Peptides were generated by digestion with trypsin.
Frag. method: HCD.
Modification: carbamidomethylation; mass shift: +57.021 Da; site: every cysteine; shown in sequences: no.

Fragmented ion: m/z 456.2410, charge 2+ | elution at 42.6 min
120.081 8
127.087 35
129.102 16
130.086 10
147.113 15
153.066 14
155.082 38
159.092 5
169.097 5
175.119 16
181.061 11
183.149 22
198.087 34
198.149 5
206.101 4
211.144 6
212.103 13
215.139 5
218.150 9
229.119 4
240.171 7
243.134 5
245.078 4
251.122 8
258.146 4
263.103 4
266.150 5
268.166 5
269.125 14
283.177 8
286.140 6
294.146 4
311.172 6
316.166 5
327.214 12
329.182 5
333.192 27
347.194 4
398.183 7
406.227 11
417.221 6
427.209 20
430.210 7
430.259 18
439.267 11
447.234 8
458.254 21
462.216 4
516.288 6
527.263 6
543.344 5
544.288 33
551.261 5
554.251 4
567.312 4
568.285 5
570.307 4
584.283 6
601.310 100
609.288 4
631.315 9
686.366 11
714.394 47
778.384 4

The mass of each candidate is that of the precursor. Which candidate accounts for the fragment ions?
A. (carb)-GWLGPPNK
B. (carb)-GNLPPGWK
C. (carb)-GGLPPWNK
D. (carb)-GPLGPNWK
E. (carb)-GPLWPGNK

D, i.e. (carb)-GPLGPNWK. b and y ions that find a matching peak: 2 for A, 3 for B, 4 for C, 9 for D and 6 for E.

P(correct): 0.99
Annotation:
m/z 127.087: internal-GP-CO
m/z 129.102: y1-H2O
m/z 130.086: y1-NH3
m/z 147.113: y1
m/z 155.082: internal-GP
m/z 159.092: imm W
m/z 183.149: internal-PL-CO
m/z 198.087: b2
m/z 211.144: internal-PL
m/z 212.103: internal-PN
m/z 268.166: internal-PLG
m/z 269.125: internal-GPN
m/z 283.177: a3
m/z 311.172: b3
m/z 316.166: y2-NH3
m/z 333.192: y2
m/z 398.183: internal-PNW
m/z 406.227: y7²⁺
m/z 430.210: y3-NH3
m/z 447.234: y3
m/z 527.263: y4-NH3
m/z 544.288: y4
m/z 584.283: y5-NH3
m/z 601.310: y5
m/z 714.394: y6
Likely interfering peptide: RLGMIDAFDEAK, charge 3, m/z 455.90; its peaks: y2 218.150, b3 327.214, y3 347.194, b4 458.254, y5 609.288, b6 686.366